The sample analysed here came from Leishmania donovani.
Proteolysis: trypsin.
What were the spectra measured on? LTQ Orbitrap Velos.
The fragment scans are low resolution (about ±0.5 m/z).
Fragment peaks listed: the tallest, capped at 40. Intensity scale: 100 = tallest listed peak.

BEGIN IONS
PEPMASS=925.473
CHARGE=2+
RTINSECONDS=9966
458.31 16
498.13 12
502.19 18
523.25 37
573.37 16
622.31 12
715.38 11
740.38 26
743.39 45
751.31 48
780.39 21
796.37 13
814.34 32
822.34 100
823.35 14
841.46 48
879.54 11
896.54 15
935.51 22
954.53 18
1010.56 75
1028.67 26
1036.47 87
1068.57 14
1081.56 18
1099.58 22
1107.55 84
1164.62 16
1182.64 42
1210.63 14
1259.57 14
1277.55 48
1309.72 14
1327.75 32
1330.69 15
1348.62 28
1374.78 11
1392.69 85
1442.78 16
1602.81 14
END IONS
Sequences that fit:
1) AADMLAGIATLAEVDC(cam)TK 90%
Theoretical neutral mass: 1848.8961 Da; Intensity explained: 72%; Backbone bonds with an ion: 11 of 17; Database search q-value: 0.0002; Species: Leishmania donovani; Measured neutral mass: 1848.931 Da; Stretches of unproven order: A1-L5, G7-I8, T17-K18
Assigned peaks: 523.25: y4, 622.31: y5, 751.31: y6, 822.34: y7, 935.51: y8, 1036.47: y9, 1107.55: y10, 1277.55: y12, 1348.62: y13, 502.19: b5, 573.37: b6, 743.39: b8, 814.34: b9, 1028.67: b11, 1099.58: b12, 1327.75: b14, 1442.78: b15, 1602.81: b16, 1259.57: y12-H2O, 1330.69: y13-H2O, 796.37: b9-H2O, 1010.56: b11-H2O, 1081.56: b12-H2O, 1210.63: b13-H2O, 1309.72: b14-H2O, 715.38: a8, 823.35: y7 M+1